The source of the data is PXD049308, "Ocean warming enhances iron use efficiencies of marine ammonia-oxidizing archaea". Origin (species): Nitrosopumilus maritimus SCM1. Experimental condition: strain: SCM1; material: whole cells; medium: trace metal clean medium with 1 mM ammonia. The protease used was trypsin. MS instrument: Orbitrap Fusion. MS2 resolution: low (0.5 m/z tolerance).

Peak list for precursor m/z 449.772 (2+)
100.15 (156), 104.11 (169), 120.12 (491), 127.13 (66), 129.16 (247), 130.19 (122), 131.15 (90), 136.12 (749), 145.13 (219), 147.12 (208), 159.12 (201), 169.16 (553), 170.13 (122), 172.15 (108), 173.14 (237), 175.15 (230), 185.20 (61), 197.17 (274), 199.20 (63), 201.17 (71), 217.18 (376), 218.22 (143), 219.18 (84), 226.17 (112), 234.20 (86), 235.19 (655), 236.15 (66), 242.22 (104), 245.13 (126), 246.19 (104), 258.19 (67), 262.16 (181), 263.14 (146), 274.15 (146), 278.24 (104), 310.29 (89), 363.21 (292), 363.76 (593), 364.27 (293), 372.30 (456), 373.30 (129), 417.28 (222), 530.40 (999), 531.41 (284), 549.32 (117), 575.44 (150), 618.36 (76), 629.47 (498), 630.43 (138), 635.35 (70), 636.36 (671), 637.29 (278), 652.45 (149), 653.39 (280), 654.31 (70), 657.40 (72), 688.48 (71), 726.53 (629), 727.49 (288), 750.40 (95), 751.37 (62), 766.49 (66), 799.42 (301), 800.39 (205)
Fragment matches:
145.13	a2
173.14	b2
175.15	y1
242.22	a3
363.76	y6^2
417.28	y3
530.40	y4
531.41	y4 M+1
629.47	y5
630.43	y5 M+1
726.53	y6
727.49	y6 M+1
Best hit: ATPVLLER (99%)
Modifications: none
Calculated mass: 897.5284 Da
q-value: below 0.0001
Protein: Uncharacterized protein (Nmar_0466, A9A176)
Position in protein: 187-194
Taxon: Nitrosopumilus maritimus